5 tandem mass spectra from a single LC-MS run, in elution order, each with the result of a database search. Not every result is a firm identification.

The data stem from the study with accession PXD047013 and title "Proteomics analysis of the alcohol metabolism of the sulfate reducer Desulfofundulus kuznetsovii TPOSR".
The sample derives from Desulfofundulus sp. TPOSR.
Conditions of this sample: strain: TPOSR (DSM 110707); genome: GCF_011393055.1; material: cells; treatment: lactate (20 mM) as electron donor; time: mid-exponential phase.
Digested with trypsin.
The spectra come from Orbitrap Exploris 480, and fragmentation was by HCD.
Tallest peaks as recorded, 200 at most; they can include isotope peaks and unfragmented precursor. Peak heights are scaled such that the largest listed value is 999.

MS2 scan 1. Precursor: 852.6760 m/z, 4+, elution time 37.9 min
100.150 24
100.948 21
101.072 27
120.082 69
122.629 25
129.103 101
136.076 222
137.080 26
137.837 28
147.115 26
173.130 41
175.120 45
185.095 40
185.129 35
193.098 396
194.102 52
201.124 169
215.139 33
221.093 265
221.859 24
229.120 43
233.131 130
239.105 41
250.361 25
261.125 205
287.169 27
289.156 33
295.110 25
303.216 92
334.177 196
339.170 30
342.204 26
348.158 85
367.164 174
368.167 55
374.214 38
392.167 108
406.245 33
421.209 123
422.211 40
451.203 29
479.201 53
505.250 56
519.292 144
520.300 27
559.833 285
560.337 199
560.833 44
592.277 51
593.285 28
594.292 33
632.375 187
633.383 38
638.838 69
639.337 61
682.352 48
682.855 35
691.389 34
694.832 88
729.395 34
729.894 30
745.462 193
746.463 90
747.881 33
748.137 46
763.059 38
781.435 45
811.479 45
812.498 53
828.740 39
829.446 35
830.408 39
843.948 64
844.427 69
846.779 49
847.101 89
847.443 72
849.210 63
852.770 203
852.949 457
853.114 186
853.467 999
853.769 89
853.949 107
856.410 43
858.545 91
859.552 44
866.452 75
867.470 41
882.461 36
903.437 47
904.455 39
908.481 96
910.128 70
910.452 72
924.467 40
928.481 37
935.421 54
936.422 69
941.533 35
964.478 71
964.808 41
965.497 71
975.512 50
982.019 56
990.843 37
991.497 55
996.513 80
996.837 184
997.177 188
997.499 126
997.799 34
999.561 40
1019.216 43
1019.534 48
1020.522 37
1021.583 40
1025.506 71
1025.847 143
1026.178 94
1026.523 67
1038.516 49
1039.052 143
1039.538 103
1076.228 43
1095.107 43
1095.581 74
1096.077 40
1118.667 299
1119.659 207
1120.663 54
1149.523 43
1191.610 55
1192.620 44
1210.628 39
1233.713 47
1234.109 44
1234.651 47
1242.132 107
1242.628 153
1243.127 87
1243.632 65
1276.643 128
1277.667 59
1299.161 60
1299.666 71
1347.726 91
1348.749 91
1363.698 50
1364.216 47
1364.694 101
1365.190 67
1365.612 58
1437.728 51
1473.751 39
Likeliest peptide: no peptide assigned

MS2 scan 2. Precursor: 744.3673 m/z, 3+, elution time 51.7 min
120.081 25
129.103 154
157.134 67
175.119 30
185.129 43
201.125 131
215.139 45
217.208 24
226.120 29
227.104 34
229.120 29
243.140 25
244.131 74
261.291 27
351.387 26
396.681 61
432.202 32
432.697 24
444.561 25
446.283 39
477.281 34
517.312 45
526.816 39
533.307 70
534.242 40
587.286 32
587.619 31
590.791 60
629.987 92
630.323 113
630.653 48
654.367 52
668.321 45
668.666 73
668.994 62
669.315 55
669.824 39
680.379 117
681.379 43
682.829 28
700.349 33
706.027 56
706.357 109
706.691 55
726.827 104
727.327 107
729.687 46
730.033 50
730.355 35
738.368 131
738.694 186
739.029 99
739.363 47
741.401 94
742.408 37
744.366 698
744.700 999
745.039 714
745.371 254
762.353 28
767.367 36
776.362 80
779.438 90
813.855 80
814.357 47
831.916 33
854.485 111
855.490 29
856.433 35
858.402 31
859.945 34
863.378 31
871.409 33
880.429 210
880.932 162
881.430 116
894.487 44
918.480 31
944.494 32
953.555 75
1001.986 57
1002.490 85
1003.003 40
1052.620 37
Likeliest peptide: DIDKPFLMPIEDVFSITGR with a potassium ion in place of a proton (+37.956 Da) (unlocalised) (prob. 90%)
Protein match: Elongation factor Tu (tuf, A0A1M6M036)
What each peak is: parent³⁺ 13C at 744.700; parent³⁺ 13C2 at 745.039; parent³⁺ at 744.366; parent³⁺ 13C3 at 745.371; y15²⁺ at 880.429; y15²⁺ 13C at 880.932; a2 at 201.125; parent-H2O³⁺ at 738.368; y6 at 680.379; y15²⁺ 13C2 at 881.430; y16³⁺ 13C at 630.323; y18³⁺ 13C at 706.357; b12²⁺ 13C at 727.327; b12²⁺ at 726.827; y16³⁺ at 629.987; y7 at 779.438; y17²⁺ 13C at 1002.490; b13²⁺ at 776.362; y5 at 533.307; y17²⁺ at 1001.986; y18³⁺ at 706.027; y18³⁺ 13C2 at 706.691; b11²⁺ at 669.315; y16³⁺ 13C2 at 630.653; y8 at 894.487; y6 13C at 681.379; b13-H2O²⁺ at 767.367; y14²⁺ at 831.916; y15-H2O²⁺ at 871.409; y16²⁺ at 944.494; y1 at 175.119; b2 at 229.120; imm(F) at 120.081

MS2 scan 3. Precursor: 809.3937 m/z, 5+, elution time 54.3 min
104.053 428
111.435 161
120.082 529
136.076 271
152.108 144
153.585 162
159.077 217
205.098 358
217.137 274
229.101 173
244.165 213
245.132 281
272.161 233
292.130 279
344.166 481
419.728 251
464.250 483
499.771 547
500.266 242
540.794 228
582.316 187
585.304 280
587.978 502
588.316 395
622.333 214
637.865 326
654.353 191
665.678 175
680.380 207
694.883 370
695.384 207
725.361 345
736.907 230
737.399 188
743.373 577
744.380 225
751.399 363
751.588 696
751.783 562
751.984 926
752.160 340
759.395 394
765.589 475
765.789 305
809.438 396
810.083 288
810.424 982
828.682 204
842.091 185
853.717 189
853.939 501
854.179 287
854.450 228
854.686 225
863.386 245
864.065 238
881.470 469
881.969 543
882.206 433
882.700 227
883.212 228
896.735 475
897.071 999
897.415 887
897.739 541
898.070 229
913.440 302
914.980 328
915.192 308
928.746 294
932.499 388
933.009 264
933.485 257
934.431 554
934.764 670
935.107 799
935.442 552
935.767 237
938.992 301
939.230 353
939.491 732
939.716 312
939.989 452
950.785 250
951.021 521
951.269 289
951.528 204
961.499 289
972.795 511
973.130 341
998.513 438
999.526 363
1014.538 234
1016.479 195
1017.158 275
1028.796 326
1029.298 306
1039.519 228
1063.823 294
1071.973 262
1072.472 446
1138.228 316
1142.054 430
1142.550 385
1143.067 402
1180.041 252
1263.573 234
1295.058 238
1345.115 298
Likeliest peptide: SALQNAASIAAMILTTETLVAEKPEKEKDTGMGGGM[Oxidation]PPM and a calcium ion in place of two protons (+37.947 Da), position not fixed by the fragments (prob. 15%) or SALQNAASIAAMILTTETLVAEKPEKEKDTGM[Oxidation]GGGMPPM plus a calcium ion in place of two protons (+37.947 Da), site not determined (prob. 15%)
What each peak is (first sequence): y25³⁺ 13C at 897.071; y26³⁺ 13C2 at 935.107; y26³⁺ 13C at 934.764; b8 at 743.373; y26³⁺ at 934.431; y26³⁺ 13C3 at 935.442; y3 at 344.166; y25³⁺ at 896.735; y20²⁺ 13C at 1072.472; b11 at 998.513; imm(M) at 104.053; b8-H2O at 725.361; b6 at 585.304; y20²⁺ at 1071.973; b3 at 272.161; b8 13C at 744.380; b2 at 159.077; a3 at 244.165; y2-H2O at 229.101

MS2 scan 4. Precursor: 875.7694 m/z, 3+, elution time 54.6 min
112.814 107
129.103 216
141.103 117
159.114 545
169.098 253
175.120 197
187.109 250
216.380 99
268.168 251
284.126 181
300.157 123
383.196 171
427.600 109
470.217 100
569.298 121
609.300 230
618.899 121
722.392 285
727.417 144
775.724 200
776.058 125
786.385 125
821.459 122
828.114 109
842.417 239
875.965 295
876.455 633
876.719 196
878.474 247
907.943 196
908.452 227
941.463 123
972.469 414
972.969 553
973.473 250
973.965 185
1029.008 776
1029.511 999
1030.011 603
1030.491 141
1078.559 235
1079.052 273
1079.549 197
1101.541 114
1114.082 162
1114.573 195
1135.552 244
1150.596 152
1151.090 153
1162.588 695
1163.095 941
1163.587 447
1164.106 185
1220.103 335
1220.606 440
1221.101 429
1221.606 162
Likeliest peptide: SVDPAVLEMIDVAQEQGVITAFDR with a sodium ion in place of a proton (+21.982 Da) (unlocalised) (prob. 90%)
Protein match: Carbon monoxide dehydrogenase (SAMN02745219_00981, A0A1M6DNC7)
What each peak is: y18²⁺ 13C at 1029.511; y21²⁺ 13C at 1163.095; y18²⁺ at 1029.008; y21²⁺ at 1162.588; y18²⁺ 13C2 at 1030.011; y17²⁺ 13C at 972.969; a2 at 159.114; y21²⁺ 13C2 at 1163.587; y22²⁺ 13C at 1220.606; y22²⁺ 13C2 at 1221.101; y17²⁺ at 972.469; y22²⁺ at 1220.103; y6 at 722.392; y19²⁺ 13C at 1079.052; b2-H2O at 169.098; PAV internal at 268.168; y17²⁺ 13C2 at 973.473; b2 at 187.109; y8 at 878.474; y15²⁺ at 842.417; y19²⁺ at 1078.559; y5 at 609.300; y16²⁺ 13C at 908.452; y1 at 175.120; y19²⁺ 13C2 at 1079.549; y16²⁺ at 907.943; b3-H2O at 284.126; VDPA internal at 383.196; y22²⁺ 13C3 at 1221.606; y20²⁺ at 1114.082; y7 at 821.459; b6 at 569.298; b5 at 470.217

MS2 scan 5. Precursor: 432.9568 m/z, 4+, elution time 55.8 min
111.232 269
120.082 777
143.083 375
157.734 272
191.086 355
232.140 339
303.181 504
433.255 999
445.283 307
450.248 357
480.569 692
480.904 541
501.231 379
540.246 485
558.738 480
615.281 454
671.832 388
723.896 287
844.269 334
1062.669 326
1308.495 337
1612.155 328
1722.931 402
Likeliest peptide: SMAPIIDELAAEFAGR, carrying a calcium ion in place of two protons (+37.947 Da) at an undetermined site (prob. 40%)
What each peak is: imm(F) at 120.082; y3 at 303.181; y10²⁺ at 558.738; y11²⁺ at 615.281; y12²⁺ at 671.832; y9²⁺ at 501.231; AA internal at 143.083; y4 at 450.248; a2 at 191.086; y2 at 232.140